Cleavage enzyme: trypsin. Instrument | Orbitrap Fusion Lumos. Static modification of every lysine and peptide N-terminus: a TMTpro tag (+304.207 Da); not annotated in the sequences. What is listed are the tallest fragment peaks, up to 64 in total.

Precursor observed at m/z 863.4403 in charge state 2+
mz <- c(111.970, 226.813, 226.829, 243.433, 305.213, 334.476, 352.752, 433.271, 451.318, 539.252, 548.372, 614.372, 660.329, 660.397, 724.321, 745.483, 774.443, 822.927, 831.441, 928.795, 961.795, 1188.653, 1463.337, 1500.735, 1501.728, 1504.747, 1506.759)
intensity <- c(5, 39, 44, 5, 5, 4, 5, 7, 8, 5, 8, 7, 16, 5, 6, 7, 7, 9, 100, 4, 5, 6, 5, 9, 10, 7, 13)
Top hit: QNLNIDSVSEM(ox)R - 90%
Modifications: oxidation on M11
Error: -1.6 ppm
Matched intensity: 43%
Backbone bonds with an ion: 5 of 11
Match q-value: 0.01
Observed mass: 1724.866 Da
Labelled peaks:
724.321	y6
433.271	b1
660.397	b3
774.443	b4
1188.653	b8
660.329	y6-64
831.441	precursor-64^2
305.213	tag ion